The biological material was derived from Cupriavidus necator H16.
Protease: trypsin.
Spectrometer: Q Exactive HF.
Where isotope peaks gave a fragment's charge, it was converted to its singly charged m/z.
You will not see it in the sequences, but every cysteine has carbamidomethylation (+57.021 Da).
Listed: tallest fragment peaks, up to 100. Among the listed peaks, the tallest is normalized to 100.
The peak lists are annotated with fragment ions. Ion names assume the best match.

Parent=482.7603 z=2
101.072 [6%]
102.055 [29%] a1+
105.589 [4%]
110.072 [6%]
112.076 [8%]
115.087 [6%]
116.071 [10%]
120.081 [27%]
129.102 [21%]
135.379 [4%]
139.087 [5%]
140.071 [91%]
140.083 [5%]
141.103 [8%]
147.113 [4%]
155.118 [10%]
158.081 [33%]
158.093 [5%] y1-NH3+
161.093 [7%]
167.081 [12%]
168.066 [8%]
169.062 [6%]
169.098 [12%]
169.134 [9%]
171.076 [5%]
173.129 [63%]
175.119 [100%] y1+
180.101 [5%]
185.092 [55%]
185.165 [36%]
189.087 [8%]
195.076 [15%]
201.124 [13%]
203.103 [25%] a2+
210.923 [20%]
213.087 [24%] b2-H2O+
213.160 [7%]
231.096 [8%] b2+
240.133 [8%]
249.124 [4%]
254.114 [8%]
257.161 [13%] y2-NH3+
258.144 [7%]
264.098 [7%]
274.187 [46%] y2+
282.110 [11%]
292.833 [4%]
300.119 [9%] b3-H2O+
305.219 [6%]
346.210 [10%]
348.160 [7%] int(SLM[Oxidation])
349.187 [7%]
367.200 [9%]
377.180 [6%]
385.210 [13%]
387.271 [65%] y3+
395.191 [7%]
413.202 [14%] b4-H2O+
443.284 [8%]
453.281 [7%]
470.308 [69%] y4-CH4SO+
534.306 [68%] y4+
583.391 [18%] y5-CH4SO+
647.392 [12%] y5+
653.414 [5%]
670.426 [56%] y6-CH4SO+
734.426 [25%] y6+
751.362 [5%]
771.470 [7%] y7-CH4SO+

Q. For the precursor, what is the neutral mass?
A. First m/z − 1.00728, then × 2: 963.506 Da.

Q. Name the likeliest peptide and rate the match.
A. ETSLM[Oxidation]IVR
ID confidence: very high, 99%

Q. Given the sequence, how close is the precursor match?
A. The calculated value is m/z 482.7602, and the resulting error is +0.1 ppm.

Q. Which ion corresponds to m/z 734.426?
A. The signal at m/z 734.426 corresponds to y6+, namely the last 6 residues (SLMIVR), charge 1+.

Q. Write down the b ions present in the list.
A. b2.

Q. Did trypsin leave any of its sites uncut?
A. None were missed.